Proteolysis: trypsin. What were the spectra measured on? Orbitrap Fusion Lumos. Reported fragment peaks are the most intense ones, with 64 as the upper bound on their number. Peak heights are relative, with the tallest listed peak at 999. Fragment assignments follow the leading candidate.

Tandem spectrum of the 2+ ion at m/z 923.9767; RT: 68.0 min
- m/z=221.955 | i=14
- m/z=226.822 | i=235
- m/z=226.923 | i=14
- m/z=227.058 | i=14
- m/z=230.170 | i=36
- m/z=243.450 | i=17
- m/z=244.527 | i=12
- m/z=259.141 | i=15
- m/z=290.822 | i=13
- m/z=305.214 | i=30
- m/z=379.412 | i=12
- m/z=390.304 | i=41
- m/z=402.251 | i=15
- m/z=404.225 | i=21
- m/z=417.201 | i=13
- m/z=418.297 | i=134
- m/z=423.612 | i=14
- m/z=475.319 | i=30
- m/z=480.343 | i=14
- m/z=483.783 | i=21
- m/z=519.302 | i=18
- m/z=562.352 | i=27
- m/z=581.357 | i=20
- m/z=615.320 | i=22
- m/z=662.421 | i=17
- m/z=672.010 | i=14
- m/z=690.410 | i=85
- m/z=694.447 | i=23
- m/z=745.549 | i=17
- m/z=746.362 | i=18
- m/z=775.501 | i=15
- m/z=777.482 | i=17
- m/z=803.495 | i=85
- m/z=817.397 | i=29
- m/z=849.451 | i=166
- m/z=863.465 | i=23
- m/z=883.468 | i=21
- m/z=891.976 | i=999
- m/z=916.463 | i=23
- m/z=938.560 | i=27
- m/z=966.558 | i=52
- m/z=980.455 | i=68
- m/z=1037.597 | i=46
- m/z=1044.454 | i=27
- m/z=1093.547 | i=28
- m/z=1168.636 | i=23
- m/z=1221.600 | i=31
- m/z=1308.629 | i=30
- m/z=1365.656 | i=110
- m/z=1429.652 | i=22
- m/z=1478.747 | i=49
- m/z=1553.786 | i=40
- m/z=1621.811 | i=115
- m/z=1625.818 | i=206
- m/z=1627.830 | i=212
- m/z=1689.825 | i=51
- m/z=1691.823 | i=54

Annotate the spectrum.
259.141 y2-NH3+
305.214 intact tag
390.304 a1+
404.225 y3+
418.297 b1+
475.319 b2+
562.352 b3+
615.320 y6-CH4SO+
690.410 b4+
746.362 y7-CH4SO+
775.501 a5+
803.495 b5+
817.397 y8-CH4SO+
891.976 precursor-CH4SO++
938.560 a6+
966.558 b6+
980.455 y9-CH4SO+
1037.597 b7+
1044.454 y9+
1093.547 y10-CH4SO+
1168.636 b8+
1221.600 y11-CH4SO+
1308.629 y12-CH4SO+
1365.656 y13-CH4SO+
1429.652 y13+
1553.786 b12-H2O+

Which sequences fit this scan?
1. (+304.21)-LGSQIYAMAGM(+15.99)QTR, 90%
2. (+304.21)-LGSQIYAM(+15.99)AGMQTR, 10%
The peaks do not settle the modification site.

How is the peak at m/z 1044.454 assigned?
At m/z 1044.454: y9+, corresponding to the last 9 residues (YAMAGMQTR), charge 1+.

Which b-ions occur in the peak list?
b1, b2, b3, b4, b5, b6, b7 and b8.